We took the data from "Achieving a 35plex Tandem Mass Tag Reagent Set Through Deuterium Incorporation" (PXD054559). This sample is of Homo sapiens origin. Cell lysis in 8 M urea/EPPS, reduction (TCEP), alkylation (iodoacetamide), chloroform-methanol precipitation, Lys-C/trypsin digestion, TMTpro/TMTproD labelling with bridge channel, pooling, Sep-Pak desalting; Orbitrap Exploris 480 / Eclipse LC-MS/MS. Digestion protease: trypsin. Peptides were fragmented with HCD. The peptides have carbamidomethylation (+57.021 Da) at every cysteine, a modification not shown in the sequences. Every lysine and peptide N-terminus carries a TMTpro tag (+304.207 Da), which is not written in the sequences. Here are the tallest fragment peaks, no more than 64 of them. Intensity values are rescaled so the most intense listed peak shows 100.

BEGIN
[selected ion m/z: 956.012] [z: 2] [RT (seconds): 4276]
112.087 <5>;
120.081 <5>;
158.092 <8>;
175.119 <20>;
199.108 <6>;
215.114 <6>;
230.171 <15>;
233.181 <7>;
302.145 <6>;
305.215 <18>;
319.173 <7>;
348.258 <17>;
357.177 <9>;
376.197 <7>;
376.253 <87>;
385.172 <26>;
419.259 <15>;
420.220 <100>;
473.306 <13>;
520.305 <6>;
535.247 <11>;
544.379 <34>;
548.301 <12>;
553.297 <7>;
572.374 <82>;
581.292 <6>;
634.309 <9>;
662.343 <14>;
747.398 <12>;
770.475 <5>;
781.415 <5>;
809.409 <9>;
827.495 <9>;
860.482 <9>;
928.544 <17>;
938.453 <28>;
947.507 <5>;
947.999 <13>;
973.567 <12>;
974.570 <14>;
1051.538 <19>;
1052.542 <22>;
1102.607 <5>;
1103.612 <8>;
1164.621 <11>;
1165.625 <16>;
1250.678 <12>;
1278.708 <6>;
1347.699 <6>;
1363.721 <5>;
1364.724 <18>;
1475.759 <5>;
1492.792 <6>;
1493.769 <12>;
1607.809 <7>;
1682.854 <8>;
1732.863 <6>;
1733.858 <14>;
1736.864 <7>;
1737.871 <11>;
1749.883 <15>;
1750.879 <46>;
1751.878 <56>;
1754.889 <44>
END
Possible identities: {"NENFEIIIVDTSGR": "almost certain"}
Modified residues: only the fixed ones
Chemical formula: C77[13C]7H136N20[15N]2O28
Calculated monoisotopic mass: 1910.0070 Da
Explained intensity: 37%
Taxon: Homo sapiens
Measured neutral mass: 1910.009 Da
Order taken from the database: S12-G13
Annotated peaks:
112.087,imm. R-17
120.081,imm. F
158.092,y1-17
175.119,y1
215.114,y2-17
302.145,y3-17
305.215,intact tag
319.173,y3
419.259,b1
420.220,y4
520.305,a2
535.247,y5
548.301,b2
634.309,y6
662.343,b3
747.398,y7
781.415,a4
809.409,b4
860.482,y8
938.453,b5
973.567,y9
974.570,y9 isotope
1051.538,b6
1052.542,b6 isotope
1102.607,y10
1164.621,b7
1363.721,y12